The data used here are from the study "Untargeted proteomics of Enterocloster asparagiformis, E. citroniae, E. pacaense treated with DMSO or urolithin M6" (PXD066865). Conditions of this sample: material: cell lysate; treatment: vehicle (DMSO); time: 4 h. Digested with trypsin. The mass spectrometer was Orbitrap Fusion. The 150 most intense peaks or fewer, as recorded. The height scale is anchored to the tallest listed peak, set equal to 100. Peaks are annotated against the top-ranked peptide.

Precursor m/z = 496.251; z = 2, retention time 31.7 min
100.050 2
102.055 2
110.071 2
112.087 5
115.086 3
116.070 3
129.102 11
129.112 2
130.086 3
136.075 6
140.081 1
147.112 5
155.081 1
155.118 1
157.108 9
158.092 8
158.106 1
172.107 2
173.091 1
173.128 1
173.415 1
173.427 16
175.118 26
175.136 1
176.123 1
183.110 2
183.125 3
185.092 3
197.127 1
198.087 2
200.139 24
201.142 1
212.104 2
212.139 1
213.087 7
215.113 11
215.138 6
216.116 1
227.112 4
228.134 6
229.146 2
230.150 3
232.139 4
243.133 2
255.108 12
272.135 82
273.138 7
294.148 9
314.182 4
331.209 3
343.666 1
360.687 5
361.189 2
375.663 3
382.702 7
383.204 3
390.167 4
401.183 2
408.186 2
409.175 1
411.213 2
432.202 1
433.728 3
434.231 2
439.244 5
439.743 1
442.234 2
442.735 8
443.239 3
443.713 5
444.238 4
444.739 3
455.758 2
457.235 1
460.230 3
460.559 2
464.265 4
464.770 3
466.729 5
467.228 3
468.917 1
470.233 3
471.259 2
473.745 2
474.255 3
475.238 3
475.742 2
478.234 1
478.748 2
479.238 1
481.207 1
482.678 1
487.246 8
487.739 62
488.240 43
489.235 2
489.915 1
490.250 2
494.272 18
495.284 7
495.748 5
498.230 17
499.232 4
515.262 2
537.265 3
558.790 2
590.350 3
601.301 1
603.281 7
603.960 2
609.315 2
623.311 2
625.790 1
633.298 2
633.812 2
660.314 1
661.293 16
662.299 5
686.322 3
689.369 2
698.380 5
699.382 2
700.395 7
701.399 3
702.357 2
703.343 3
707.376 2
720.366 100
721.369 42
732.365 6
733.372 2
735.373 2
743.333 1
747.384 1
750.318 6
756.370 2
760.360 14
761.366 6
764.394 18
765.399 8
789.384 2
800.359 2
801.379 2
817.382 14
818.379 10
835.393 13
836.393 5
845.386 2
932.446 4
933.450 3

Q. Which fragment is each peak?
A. y1 +R = 175.118; y2 +G = 232.139; y3 +V = 331.209; y4 +Y = 494.272; y5 +E = 623.311; y6 +P = 720.366; y6++ = 360.687; y7 +D = 835.393; b2 +RD = 272.135; b4 +PE = 498.230; b5 +Y = 661.293; b6 +V = 760.360; b7 +G = 817.382; y1-H2O = 157.108; y1-NH3 = 158.092; y2-NH3 = 215.113; y3-NH3 = 314.182; y6-H2O = 702.357; y6-NH3 = 703.343; b2-NH3 = 255.108; b4-NH3 = 481.207; b6-NH3 = 743.333; b7-NH3 = 800.359; a1 = 129.112; a4 = 470.233; a5 = 633.298; a6 = 732.365; a7 = 789.384; parent-H2O++ = 487.246; parent-NH3++ = 487.739; internal DP-CO = 185.092; internal DP = 213.087; internal PEY = 390.167; internal PEYV = 489.235; imm. E = 102.055; imm. R-NH3 = 112.087; imm. Y = 136.075; y1 iso1 = 176.123; y2-NH3 iso1 = 216.116; b2 iso1 = 273.138; y6++ iso1 = 361.189; parent-NH3++ iso1 = 488.240; b4 iso1 = 499.232; b5 iso1 = 662.299; y6 iso1 = 721.369; a6 iso1 = 733.372; b6 iso1 = 761.366; b7 iso1 = 818.379; y7 iso1 = 836.393

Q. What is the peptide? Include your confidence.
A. RDPEYVGR
Match confidence: 99%
Likely interfering peptide: NLGGIKDM(ox)K [z=2] - y1 = 147.112; b2 = 228.134; y2 = 294.148; y3 = 409.175; y4 = 537.265; b7 = 698.380; y6 = 707.376; y7 = 764.394